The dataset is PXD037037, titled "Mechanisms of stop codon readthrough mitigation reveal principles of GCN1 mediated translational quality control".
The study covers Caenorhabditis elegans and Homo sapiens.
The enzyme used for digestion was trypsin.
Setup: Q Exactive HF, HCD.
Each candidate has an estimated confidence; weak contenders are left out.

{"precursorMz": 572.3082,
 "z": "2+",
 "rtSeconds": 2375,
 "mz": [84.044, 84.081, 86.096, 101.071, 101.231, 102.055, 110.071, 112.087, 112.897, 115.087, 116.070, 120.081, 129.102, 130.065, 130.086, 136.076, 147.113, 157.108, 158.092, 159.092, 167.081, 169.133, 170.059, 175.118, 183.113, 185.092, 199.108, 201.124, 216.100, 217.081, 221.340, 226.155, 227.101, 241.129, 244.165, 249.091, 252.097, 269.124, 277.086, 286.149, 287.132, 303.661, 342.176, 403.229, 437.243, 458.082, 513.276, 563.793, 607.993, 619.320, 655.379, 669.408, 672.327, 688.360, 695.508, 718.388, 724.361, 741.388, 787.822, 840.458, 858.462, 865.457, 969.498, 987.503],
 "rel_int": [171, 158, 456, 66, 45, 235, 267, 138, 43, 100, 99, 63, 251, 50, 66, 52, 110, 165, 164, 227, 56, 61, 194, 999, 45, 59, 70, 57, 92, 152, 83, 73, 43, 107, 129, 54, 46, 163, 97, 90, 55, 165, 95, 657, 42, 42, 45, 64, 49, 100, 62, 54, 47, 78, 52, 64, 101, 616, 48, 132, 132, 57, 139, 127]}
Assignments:
immonium E-H2O: 84.044
immonium L/I: 86.096
immonium E: 102.055
immonium R-NH3: 112.087
y1-H2O: 157.108
y1-NH3: 158.092
y1: 175.118
b2-NH3: 269.124
b2: 286.149
y2-NH3: 287.132
y3: 403.229
b5: 513.276
parent-NH3 2+: 563.793
y6: 688.360
b7-NH3: 724.361
b7: 741.388
b8: 840.458
y8: 858.462
b9: 969.498
y9: 987.503
Proposed peptides:
  REGLGLDVER - secure, 99%
Formula: C47H82N16O17; Error: -2.2 ppm; Bonds covered: 7 of 9; Protein match: NF-kappa-B-repressing factor (NKRF, O15226); Residues: 588-597; Precursor neutral mass: 1142.602 Da; Residues the ladder does not order: G3-L4, L6-D7